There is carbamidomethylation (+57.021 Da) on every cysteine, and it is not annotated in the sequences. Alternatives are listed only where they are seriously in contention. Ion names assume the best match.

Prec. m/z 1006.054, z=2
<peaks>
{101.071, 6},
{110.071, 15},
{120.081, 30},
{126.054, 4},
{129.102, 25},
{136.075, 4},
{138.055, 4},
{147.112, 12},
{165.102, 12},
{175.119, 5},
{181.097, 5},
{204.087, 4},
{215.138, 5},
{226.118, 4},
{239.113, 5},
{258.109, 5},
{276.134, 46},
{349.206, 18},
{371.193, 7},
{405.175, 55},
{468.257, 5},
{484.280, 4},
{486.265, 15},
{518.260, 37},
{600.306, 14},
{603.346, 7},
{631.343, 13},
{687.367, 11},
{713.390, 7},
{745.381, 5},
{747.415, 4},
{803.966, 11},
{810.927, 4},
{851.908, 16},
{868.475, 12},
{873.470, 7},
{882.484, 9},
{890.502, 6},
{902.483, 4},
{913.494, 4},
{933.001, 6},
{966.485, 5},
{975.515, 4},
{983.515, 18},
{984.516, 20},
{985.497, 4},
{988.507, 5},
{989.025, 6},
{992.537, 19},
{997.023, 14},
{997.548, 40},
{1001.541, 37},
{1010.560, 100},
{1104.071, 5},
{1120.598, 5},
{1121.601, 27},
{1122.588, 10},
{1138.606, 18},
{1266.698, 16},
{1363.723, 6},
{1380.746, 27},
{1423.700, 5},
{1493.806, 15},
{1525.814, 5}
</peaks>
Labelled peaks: 147.112 y1 +K, 349.206 y3 +TT, 486.265 y4 +H, 600.306 y5 +N, 713.390 y6 +L, 913.494 y8 +SL, 1010.560 y9 +P, 1138.606 y10 +Q, 1266.698 y11 +K, 1380.746 y12 +N, 1493.806 y13 +L, 747.415 y13^2, 803.966 y14^2 +L, 868.475 y15^2 +E, 276.134 b2 +FQ, 405.175 b3 +E, 518.260 b4 +L, 631.343 b5 +L, 745.381 b6 +N, 873.470 b7 +K, 1001.541 b8 +Q, 1525.814 b13, 882.484 b15^2 +HT, 933.001 b16^2 +T, 129.102 y1-H2O, 468.257 y4-H2O, 992.537 y9-H2O, 1120.598 y10-H2O, 1121.601 y10-NH3, 1363.723 y12-NH3, 983.515 b8-H2O, 984.516 b8-NH3, 603.346 a5, 997.023 parent-H2O^2, 997.548 parent-NH3^2, 226.118 int(QP), 239.113 int(HT), 258.109 int(QE), 371.193 int(QEL), 101.071 immonium Q, 110.071 immonium H, 120.081 immonium F
Top hit: FQELLNKQPSLLNHTTK, firm
Modifications: none | Matched intensity: 85% | Protein match: T-complex protein 11 homolog (TCP11, Q8WWU5) | Position in protein: 230-246 | Neutral mass: 2010.093 Da

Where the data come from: Biological source: Homo sapiens. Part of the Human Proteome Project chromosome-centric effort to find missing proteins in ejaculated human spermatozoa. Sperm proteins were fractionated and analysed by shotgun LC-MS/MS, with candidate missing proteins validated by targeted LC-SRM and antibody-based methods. Experimental condition: material: ejaculated spermatozoa. Proteolysis: trypsin. Fragmentation | HCD.